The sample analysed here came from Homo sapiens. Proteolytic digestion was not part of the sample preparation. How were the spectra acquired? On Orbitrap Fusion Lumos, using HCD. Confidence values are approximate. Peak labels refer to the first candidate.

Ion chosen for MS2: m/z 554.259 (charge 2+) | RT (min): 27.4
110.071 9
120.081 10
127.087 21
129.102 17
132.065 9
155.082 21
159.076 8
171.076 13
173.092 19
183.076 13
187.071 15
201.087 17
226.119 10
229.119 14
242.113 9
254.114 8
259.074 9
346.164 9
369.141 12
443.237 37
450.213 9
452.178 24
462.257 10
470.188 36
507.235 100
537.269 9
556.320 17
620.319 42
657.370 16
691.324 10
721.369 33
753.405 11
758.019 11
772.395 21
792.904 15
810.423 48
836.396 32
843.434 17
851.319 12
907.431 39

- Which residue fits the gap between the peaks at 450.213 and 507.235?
  A residue mass of 57.021, that of glycine (G), matches the observed gap of 57.022.

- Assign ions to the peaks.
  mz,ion
450.213,y3
507.235,y4
620.319,y5
721.369,y6
836.396,y7
907.431,y8
201.087,b2
443.237,y4-CH4SO
556.320,y5-CH4SO
657.370,y6-CH4SO
772.395,y7-CH4SO
843.434,y8-CH4SO
183.076,b2-H2O
254.114,b3-H2O
369.141,b4-H2O
470.188,b5-H2O
173.092,a2
159.076,internal AD-CO
187.071,internal AD

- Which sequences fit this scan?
  * EAADTIGQM[Oxidation]R (prob. 0.99)

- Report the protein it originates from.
  Conserved oligomeric Golgi complex subunit 1 (COG1, Q8WTW3), residues 61 to 70.